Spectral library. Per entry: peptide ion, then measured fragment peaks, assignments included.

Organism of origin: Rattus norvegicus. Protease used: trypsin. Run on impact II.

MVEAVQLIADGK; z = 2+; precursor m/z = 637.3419
158.099: 13
173.088: 11
177.977: 10
183.116: 12
183.146: 12
187.145: 31
188.108: 27
201.127: 17
203.120: 100 (a2)
205.113: 13
210.287: 14
227.183: 13
228.139: 13
229.120: 20
231.069: 14
231.116: 21 (b2)
242.154: 12
245.062: 13
249.089: 10
270.118: 15
272.127: 13
285.151: 11
299.174: 12
300.150: 44
301.120: 11
304.122: 13
319.160: 17 (y3)
327.202: 15
329.137: 23
339.216: 13
342.191: 11
343.143: 13
347.232: 13
355.234: 13 (internal QLI)
355.608: 18
359.177: 21
360.154: 47 (b3)
364.186: 10
366.138: 11
373.190: 13
375.190: 15
378.183: 13
384.207: 15
390.044: 10
390.200: 47 (y4)
393.148: 11
398.941: 13
409.241: 27
412.249: 22
413.195: 18
417.177: 12
431.197: 25 (b4)
460.165: 12
460.216: 16
468.824: 10
472.674: 12
485.265: 10 (y5-H2O)
504.287: 14
504.323: 12
514.282: 12
523.285: 25
530.265: 14 (b5)
541.303: 31
553.380: 20
567.285: 22
579.215: 12
584.239: 12
586.262: 13
602.308: 18
611.354: 17
613.319: 10
616.362: 26 (y6)
632.182: 10
659.320: 16
709.379: 13
716.281: 12
718.365: 21
732.422: 14
733.308: 12
744.423: 26 (y7)
745.583: 10
759.417: 14
807.366: 12
844.500: 12
904.477: 10
913.435: 17
914.516: 21 (y9)
915.431: 10
915.542: 21
921.475: 19
926.435: 11
939.610: 10
997.576: 22
1026.471: 11
1026.540: 14 (y10-NH3)
1043.570: 53 (y10)
1059.571: 9
1143.592: 11
1143.645: 13
1145.268: 15
Match confidence: 99%